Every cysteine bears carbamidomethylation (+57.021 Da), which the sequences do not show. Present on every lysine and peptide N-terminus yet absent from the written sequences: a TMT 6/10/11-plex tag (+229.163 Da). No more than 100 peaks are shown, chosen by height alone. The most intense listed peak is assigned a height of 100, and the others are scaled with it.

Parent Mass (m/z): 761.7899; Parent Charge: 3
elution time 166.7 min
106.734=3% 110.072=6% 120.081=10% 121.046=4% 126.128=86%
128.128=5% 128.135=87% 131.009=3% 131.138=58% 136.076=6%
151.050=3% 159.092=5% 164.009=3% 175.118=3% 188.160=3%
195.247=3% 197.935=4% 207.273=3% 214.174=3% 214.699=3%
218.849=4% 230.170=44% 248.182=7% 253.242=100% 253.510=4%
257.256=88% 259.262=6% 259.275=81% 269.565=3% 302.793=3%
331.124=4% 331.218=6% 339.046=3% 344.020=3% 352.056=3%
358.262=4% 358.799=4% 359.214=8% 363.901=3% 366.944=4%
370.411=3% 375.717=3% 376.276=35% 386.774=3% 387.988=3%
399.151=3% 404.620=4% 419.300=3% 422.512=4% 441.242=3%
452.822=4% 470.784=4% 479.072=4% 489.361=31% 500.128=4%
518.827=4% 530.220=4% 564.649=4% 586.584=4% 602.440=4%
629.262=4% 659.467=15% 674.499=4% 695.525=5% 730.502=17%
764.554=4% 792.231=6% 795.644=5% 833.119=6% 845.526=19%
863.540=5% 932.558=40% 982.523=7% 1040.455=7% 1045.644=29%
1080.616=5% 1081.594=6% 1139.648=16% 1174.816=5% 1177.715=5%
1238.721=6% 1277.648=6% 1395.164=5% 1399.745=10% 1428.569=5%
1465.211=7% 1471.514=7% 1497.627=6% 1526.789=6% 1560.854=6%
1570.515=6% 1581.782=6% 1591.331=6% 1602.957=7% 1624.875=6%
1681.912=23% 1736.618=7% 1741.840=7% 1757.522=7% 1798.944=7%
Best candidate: EFKEFVISDAGIIK (near certain, 99%)
PTMs: only the fixed ones | Calculated monoisotopic mass: 2282.3495 Da | Error: -0.7 ppm | Cleavages seen: 11 of 13 | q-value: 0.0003 | From protein: Serine hydroxymethyltransferase (MGAL_10B048734, A0A8B6GKD8) | Species: Mytilus galloprovincialis
Assigned peaks: imm F at 120.081 | tag reporter at 126.128 | tag reporter at 128.128 | tag reporter at 128.135 | tag reporter at 131.138 | intact tag at 230.170 | int. SDAG at 331.124 | a1 at 331.218 | y1-H2O at 358.262 | b1 at 359.214 | y1 at 376.276 | y2 at 489.361 | y3 at 602.440 | y4 at 659.467 | y5 at 730.502 | y6 at 845.526 | b3 at 863.540 | y7 at 932.558 | y8 at 1045.644 | b5 at 1139.648 | b6 at 1238.721 | b10 at 1624.875 | b11 at 1681.912

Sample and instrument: Sample organism: Mytilus galloprovincialis. Experimental condition: run type: fraction series; material: gills; mixed conditions: control, solvent control (acetone) and TDCPP 10 µg/L at 7 and 28 days; extract: high pH reversed-phase peptide fraction; fraction: fraction 6. Digestion was done with trypsin. Instrument = LTQ Orbitrap Elite.